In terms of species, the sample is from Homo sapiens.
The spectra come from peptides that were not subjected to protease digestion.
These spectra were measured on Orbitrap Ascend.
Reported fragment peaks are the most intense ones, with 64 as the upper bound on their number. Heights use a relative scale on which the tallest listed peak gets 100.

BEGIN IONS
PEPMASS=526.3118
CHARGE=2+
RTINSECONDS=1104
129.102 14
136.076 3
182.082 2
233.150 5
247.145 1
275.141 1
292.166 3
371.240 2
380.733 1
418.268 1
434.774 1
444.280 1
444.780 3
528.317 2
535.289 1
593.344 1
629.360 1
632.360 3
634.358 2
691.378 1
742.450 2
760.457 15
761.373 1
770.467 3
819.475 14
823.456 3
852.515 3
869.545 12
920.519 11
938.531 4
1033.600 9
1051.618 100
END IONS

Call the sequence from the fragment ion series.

From precursor m/z 526.3118 and charge 2+, the neutral mass comes to 1050.609 Da.

y ladder as read from the C-terminus, with water plus a proton (19.018) as the base:
y2 233.150: +214.132 = maybe L/I + T; order not shown
y4 418.268: +185.118 = maybe G + K; order not shown
y6 632.360: +214.092 = maybe D + V; order not shown
y7 760.457: +128.097 = K
Last y ion to whole peptide (MH+): 291.16 = maybe K + Y; order not shown

With a proton (1.007) as the starting point, the b ladder from the N-terminus reads:
b2 292.166: +291.159 = maybe K + Y; order not shown
b4 535.289: +243.123 = maybe D + K, or R + S; order not shown
b5 634.358: +99.069 = V
b6 691.378: +57.020 = G
b7 819.475: +128.097 = K
b8 920.519: +101.044 = T
Delta (MH+ - H2O - last b): 113.09 = L/I

Joining the ladders at b 535.289 and y 632.360: 115.03 = D

From these steps alone: [291.159 Da]KDVGKTL. Each L may be isoleucine.

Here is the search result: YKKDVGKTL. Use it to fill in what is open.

YK weighs 291.158, for the gap of 291.159.
Calculated mass 1050.607 Da; observed 1050.609 Da.

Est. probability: 0.99
Identified fragments:
| m/z | ion |
|---|---|
| 1051.618 | p |
| 760.457 | y7 |
| 819.475 | b7 |
| 920.519 | b8 |
| 233.150 | y2 |
| 292.166 | b2 |
| 136.076 | Y immonium |
| 632.360 | y6 |
| 444.780 | y8^2 |
| 634.358 | b5 |
| 742.450 | y7-18 |
| 275.141 | b2-17 |
| 535.289 | b4 |
| 418.268 | y4 |
| 691.378 | b6 |
| 380.733 | y7^2 |